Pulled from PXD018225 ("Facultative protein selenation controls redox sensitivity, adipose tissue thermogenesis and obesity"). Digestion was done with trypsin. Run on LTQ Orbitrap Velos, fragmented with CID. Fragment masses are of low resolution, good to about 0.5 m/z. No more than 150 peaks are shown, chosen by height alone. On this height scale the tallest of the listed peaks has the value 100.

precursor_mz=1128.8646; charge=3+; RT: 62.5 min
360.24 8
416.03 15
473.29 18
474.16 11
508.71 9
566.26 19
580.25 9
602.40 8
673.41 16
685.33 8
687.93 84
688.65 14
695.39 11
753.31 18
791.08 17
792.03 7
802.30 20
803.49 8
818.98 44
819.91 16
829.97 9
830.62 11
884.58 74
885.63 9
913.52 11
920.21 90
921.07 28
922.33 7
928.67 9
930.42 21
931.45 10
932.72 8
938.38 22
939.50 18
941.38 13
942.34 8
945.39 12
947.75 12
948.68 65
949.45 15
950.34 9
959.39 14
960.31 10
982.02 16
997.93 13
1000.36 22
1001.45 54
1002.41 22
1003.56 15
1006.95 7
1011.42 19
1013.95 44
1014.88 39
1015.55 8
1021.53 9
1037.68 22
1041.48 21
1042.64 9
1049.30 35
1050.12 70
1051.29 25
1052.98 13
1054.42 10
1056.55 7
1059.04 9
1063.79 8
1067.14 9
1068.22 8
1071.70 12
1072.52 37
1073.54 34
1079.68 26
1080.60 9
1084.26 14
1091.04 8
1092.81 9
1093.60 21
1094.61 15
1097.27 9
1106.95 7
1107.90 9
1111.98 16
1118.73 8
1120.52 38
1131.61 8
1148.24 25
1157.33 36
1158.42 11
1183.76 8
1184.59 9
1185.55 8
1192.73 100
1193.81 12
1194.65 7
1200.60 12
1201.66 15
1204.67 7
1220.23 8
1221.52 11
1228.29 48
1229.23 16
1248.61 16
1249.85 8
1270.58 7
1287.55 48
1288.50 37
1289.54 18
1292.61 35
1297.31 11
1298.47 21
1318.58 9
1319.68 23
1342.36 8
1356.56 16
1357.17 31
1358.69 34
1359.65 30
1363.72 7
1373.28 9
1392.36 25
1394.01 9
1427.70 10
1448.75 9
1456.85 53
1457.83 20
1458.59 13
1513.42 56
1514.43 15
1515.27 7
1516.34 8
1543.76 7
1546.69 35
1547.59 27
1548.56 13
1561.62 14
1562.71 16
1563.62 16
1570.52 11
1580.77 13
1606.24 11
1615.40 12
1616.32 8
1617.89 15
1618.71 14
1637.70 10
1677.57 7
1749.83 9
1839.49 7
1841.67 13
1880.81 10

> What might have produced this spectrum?
* (+229.16)-K(+229.16)QDDADQDMMMAGMASQAAQEAELNAR	confident, 99%

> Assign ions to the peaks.
360.24: y3
473.29: y4
602.40: y5
673.41: y6
802.30: y7
930.42: y8
1001.45: y9
1072.52: y10
1200.60: y11
1287.55: y12
1358.69: y13
1546.69: y15
1131.61: b6
566.26: b6^2
687.93: b8^2
753.31: b9^2
818.98: b10^2
884.58: b11^2
920.21: b12^2
948.68: b13^2
1013.95: b14^2
1049.30: b15^2
1157.33: b17^2
1192.73: b18^2
1228.29: b19^2
1392.36: b22^2
1456.85: b23^2
1513.42: b24^2
1270.58: y12-17
1356.56: b21^2 or b8-18
803.49: y7 M+1
931.45: y8 M+1
1002.41: y9 M+1
1288.50: y12 M+1
1359.65: y13 M+1
1547.59: y15 M+1

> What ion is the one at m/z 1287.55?
The peak at m/z 1287.55 is assigned to y12, which represents the last 12 residues (SQAAQEAELNAR), charge 1+.

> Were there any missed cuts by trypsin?
The count is 1, after K1.